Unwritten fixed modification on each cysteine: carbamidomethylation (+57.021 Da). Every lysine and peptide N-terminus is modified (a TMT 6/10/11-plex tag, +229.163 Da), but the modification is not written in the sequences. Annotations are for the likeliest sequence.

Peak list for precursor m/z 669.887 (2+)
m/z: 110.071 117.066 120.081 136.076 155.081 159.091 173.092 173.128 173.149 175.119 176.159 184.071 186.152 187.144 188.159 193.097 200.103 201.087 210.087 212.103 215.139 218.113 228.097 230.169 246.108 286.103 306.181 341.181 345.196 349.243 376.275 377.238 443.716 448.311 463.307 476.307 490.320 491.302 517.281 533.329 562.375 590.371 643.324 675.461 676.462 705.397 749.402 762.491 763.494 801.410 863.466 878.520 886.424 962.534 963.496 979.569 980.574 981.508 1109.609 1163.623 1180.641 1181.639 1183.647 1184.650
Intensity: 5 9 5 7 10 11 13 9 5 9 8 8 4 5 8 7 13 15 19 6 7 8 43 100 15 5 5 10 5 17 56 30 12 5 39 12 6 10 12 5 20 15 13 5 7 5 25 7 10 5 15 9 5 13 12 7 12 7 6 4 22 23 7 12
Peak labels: 376.275 is y1 | 491.302 is y2 | 590.371 is y3 | 705.397 is y4 | 863.466 is y6 | 962.534 is y7 | 377.238 is b1 | 476.307 is b2 | 533.329 is b3 | 749.402 is b5 | 963.496 is b7 | 349.243 is a1 | 448.311 is a2 | 120.081 is imm. F | 230.169 is tag ion
Likeliest peptide: FVGTDVDK [99%]
PTMs: only the fixed ones; Elemental formula: C55[13C]8H101N11[15N]2O18; Explained intensity: 39%; Bond coverage: 7 of 7; Species: Drosophila melanogaster

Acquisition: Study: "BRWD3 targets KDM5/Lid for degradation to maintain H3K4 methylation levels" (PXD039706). Sample source (organism): Drosophila melanogaster. The sample: material: embryos; time: 18-24 h after egg laying; extract: anti-HA immunoprecipitation; mixed conditions: BRWD3-HA IP and Oregon-R control IP, 3 replicates each. The digesting enzyme was trypsin. Which instrument and fragmentation? Orbitrap Fusion and HCD.